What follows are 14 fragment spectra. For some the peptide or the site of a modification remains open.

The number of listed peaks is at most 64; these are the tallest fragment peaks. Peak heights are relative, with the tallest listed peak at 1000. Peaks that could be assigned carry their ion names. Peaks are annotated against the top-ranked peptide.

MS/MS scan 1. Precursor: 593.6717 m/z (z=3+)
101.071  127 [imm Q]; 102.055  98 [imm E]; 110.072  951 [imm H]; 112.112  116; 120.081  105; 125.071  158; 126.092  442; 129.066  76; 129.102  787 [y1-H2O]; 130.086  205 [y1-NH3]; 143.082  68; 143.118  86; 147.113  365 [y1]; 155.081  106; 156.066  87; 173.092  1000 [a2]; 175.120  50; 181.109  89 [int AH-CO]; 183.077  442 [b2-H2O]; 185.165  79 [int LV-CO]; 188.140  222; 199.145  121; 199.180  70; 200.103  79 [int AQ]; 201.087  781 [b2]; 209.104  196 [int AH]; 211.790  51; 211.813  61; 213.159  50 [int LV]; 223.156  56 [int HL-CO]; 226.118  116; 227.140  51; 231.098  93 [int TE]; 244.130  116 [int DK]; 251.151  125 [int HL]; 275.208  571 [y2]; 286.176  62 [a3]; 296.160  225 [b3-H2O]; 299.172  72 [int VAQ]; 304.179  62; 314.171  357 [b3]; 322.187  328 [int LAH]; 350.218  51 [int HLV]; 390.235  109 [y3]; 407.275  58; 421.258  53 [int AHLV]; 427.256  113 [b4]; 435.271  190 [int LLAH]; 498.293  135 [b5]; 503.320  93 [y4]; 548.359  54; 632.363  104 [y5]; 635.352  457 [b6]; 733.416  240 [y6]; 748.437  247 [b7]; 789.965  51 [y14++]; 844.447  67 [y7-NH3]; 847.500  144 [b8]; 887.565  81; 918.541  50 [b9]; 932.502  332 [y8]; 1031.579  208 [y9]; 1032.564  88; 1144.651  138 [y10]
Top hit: (+26)-SSLLAHLVAQTELDKK - 90%

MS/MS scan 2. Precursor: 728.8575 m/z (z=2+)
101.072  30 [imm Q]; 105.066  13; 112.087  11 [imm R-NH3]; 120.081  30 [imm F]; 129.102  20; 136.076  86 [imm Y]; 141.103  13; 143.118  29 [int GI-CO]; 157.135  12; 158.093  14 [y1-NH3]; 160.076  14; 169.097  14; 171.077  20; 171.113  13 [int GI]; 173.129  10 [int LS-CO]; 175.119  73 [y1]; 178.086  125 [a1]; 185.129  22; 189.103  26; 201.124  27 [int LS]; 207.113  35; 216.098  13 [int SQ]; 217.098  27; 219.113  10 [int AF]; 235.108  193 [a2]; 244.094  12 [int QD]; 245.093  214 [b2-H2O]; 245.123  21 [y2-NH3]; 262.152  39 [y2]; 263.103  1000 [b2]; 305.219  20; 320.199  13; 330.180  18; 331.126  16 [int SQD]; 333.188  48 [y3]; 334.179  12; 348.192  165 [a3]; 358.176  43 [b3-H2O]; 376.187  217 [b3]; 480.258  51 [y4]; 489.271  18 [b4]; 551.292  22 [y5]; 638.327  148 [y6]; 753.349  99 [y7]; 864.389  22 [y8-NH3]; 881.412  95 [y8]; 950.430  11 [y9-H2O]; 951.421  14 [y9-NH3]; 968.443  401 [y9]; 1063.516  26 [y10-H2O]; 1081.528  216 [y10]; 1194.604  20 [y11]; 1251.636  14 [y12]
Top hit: (ac)-YGILSQDSAFASR - 85%

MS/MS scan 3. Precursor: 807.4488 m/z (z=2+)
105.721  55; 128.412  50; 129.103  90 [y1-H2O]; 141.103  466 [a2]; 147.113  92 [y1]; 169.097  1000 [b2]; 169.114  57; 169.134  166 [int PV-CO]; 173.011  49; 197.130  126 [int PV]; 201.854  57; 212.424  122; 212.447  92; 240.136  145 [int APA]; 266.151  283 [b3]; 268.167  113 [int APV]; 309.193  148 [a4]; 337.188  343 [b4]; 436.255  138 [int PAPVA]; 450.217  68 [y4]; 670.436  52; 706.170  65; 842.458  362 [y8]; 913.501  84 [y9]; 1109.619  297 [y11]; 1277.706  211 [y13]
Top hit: PAPAPAPVAPPVVSSEK - 99%

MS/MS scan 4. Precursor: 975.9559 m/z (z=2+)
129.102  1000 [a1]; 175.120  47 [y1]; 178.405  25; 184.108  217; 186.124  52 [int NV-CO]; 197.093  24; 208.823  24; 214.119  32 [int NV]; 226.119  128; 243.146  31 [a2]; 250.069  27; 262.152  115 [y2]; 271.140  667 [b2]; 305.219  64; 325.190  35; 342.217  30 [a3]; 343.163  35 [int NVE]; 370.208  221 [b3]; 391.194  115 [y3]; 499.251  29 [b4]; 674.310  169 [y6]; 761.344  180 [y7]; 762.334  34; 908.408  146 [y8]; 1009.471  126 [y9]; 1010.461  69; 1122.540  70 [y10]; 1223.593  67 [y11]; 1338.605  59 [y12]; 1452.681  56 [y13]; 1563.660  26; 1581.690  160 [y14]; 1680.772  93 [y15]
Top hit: (cam)-VNVENDTLTFSPADESR - 65%

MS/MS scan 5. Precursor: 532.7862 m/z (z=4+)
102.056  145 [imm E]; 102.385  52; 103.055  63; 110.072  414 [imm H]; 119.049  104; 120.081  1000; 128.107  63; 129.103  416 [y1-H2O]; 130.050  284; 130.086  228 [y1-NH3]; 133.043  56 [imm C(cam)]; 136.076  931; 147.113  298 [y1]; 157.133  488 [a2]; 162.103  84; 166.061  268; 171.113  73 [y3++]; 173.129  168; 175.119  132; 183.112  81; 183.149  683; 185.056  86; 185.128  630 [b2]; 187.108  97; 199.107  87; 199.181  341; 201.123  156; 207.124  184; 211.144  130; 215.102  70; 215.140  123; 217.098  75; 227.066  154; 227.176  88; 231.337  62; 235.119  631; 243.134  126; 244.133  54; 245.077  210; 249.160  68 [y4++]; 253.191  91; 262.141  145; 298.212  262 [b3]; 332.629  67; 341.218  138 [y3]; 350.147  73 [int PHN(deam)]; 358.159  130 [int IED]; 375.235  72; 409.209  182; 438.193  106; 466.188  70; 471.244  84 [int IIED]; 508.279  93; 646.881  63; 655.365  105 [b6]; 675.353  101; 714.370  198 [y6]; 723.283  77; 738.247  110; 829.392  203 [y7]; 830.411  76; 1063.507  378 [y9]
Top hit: IAIIEDVTPIPHN(deam)GC(cam)RPPK - 75%

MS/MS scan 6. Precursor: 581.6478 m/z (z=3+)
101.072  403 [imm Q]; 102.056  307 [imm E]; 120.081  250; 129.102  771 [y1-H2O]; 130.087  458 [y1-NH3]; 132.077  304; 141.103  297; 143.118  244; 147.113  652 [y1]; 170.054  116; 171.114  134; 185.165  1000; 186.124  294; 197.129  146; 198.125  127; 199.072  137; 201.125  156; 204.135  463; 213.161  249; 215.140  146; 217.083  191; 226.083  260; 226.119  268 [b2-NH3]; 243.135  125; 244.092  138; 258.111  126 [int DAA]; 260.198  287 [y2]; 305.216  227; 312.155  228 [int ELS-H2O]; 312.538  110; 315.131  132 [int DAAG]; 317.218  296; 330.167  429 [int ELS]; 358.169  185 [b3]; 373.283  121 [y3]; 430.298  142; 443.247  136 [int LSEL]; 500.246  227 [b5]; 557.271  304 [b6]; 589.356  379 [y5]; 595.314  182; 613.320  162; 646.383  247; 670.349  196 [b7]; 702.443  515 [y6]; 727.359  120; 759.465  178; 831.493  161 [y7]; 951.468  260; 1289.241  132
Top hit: (cam)-GKDAAGLNQELSELLK - 50% or GKD(cam)AAGLNQELSELLK - 15% or GK(cam)DAAGLNQELSELLK - 10%
Too few site-determining ions to place the modification firmly.

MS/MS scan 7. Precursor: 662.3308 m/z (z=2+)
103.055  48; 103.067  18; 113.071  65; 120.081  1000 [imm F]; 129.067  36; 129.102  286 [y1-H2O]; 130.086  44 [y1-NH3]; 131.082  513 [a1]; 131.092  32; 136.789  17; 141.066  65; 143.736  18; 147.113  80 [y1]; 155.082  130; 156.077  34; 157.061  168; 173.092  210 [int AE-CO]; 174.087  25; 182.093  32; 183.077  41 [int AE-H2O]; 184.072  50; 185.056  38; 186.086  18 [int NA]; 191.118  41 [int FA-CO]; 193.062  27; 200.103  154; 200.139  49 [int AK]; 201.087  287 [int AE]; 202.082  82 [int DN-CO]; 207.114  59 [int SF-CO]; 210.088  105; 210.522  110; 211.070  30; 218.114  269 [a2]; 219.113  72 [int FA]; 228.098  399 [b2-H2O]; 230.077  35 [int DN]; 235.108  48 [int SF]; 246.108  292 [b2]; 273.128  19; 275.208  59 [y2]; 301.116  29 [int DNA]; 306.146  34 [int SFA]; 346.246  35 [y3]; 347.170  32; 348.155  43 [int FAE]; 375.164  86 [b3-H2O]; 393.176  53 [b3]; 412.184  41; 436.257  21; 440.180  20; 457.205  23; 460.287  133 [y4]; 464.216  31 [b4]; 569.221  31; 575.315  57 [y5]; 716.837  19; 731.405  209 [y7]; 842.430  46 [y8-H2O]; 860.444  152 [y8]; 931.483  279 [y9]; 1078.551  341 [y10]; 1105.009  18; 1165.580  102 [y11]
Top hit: (cam)-TSFAEGVDNAKK - 90%

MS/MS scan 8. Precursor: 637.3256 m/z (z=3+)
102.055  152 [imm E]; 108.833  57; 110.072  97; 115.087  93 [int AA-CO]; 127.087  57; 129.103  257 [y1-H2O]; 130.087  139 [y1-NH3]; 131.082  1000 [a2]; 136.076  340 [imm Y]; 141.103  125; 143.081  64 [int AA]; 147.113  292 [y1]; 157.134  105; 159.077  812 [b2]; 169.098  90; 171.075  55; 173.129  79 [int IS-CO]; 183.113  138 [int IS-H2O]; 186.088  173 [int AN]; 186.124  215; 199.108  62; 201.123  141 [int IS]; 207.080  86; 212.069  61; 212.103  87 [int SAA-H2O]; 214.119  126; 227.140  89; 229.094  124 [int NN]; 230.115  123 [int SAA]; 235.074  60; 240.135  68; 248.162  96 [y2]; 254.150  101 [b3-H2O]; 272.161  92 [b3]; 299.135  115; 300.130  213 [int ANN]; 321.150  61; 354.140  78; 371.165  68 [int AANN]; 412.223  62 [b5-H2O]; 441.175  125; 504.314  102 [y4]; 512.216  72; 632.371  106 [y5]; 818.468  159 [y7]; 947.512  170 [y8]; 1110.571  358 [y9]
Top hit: SAISAANNAYESVQK(cam)ATK - 75%

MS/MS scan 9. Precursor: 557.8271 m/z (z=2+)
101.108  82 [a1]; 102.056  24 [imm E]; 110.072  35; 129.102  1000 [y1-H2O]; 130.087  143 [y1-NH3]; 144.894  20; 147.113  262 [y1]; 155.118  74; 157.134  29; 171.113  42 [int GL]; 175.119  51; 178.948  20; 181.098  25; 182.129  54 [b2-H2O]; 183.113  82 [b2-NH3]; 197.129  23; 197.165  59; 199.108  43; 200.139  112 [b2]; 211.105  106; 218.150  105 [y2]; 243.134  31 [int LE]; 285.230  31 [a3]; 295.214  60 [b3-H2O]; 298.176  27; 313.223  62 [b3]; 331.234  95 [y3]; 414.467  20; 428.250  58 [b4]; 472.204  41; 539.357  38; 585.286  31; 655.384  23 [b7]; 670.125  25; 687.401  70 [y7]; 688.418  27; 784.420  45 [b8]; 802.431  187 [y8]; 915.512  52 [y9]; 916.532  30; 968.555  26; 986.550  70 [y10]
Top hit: KAIN(deam)GGLELAK - 99%

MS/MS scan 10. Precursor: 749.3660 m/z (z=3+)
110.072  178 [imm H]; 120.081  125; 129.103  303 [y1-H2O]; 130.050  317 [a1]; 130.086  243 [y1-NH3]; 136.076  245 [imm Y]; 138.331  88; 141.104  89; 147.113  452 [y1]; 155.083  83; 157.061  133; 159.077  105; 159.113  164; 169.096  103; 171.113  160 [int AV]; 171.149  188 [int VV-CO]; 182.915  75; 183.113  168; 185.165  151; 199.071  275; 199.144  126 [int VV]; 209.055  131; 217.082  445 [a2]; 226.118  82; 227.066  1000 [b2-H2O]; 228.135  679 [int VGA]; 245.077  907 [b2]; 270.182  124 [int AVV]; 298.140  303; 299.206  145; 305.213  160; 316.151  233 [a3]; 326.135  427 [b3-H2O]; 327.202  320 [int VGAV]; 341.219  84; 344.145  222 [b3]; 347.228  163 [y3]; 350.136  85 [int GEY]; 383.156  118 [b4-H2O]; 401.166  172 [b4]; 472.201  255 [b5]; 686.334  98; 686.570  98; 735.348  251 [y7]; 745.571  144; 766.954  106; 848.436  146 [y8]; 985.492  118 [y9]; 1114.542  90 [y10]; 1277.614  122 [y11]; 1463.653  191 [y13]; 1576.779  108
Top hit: (ac)-DSVGAVVLGEYEHISEGDTVK - 90%

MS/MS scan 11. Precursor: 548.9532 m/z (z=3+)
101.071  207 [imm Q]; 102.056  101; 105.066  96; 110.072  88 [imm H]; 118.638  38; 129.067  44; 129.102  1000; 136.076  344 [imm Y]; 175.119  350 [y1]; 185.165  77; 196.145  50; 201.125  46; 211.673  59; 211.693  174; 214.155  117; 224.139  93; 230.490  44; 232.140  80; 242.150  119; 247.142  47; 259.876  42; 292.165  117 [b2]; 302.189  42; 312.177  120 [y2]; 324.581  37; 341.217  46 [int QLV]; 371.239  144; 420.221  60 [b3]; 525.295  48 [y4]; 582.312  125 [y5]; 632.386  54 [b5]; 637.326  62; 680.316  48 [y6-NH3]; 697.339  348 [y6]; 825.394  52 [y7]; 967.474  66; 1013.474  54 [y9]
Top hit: YKQLVTSQN(deam)GNVHR - 98%

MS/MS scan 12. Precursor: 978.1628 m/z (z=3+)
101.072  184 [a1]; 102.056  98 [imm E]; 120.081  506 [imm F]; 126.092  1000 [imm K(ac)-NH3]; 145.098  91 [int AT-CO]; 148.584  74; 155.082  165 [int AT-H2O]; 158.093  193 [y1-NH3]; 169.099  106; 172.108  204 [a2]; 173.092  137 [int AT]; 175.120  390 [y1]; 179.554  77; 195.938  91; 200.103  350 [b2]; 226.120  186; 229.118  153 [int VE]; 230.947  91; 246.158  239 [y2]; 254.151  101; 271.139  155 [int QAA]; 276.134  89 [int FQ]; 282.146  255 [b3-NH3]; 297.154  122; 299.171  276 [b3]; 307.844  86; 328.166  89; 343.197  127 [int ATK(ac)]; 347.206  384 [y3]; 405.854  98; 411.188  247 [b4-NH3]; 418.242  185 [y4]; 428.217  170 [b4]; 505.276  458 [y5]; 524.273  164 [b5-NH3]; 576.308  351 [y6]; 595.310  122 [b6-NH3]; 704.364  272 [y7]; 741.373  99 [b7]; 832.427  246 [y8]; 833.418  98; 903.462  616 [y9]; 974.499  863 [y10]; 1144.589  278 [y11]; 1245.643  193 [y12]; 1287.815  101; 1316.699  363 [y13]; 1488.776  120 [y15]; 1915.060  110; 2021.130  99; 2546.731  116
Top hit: QAVEIAETNFQAAATAATK(ac)AAQQASATAR - 90%

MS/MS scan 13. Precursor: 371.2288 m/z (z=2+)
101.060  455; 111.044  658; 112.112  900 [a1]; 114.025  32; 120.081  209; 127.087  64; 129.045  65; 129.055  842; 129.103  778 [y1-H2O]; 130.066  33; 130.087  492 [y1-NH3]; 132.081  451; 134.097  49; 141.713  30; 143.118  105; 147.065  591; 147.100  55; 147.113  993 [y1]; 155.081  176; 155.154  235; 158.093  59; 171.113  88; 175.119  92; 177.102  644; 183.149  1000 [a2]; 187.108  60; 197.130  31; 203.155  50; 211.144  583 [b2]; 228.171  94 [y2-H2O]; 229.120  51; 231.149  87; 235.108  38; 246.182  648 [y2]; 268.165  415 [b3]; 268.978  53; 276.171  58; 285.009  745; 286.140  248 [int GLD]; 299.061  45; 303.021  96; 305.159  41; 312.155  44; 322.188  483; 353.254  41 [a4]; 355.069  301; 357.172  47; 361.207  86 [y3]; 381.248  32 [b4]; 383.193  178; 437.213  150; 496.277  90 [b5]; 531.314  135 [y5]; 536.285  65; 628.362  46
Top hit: (+26)-IAGLDVK - 85%

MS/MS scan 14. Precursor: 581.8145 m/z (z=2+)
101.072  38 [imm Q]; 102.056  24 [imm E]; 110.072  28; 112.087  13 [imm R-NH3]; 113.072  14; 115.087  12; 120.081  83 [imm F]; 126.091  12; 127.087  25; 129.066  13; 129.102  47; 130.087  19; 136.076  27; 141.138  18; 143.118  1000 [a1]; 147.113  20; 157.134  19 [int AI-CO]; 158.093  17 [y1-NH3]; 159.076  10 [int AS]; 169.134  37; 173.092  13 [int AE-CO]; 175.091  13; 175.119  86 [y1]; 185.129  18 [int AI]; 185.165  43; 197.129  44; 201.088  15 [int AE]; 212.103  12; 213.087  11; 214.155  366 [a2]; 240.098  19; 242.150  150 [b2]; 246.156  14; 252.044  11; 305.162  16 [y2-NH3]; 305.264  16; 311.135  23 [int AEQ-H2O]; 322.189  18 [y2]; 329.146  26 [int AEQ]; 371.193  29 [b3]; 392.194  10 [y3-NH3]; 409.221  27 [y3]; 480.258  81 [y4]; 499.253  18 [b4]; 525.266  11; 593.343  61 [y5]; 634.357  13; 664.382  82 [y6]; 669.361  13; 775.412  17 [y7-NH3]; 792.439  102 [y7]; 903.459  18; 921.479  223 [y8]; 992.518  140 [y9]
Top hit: (cam)-LAEQAIASFR - 70%

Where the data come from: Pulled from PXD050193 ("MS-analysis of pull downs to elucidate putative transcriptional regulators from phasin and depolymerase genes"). Organism of origin: Cupriavidus necator H16. For digestion, trypsin was used. Instrument = Q Exactive HF. Multiply charged fragments may be listed at their singly charged m/z, since the data were charge-deconvoluted.